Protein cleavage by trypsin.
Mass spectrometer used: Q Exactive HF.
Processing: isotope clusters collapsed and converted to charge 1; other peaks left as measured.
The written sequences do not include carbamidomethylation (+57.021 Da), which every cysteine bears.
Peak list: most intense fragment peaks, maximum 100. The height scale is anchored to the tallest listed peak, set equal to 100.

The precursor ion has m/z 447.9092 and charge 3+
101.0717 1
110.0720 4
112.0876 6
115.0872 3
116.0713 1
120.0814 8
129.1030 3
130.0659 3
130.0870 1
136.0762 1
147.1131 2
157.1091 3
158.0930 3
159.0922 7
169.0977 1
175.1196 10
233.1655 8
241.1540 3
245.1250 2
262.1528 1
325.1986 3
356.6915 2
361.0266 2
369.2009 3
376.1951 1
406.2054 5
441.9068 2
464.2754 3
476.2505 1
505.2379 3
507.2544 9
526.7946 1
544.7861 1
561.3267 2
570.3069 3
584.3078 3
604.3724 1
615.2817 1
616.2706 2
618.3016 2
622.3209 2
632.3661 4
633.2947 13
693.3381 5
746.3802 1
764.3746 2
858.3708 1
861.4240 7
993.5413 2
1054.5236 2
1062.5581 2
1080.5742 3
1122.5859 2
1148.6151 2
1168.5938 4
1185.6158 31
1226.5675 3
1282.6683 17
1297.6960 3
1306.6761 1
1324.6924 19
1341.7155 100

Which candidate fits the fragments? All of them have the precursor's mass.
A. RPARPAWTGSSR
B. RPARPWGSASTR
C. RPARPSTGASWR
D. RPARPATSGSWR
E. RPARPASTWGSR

Candidate A: RPARPAWTGSSR. Compare the matched b and y ions: 14 for A, 8 for B, 8 for C, 9 for D and 11 for E.

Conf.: 99%
Fragment assignments: 1341.72 = p, 1185.62 = y11, 175.12 = y1, 507.25 = y5, 159.09 = imm(W), 861.42 = y8, 112.09 = imm(R-NH3), 406.21 = y4, 693.34 = y6, 1168.59 = y11-NH3, 632.37 = b6-NH3, 158.09 = y1-NH3, 1080.57 = b10, 157.11 = y1-H2O, 241.15 = b4²⁺, 464.28 = b4-NH3, 325.20 = b3, 584.31 = b11²⁺, 441.91 = p-H2O³⁺, 561.33 = b5-NH3, 993.54 = b9, 1062.56 = b10-H2O, 764.37 = y7, 245.13 = y2-NH3, 262.15 = y2, 544.79 = y10²⁺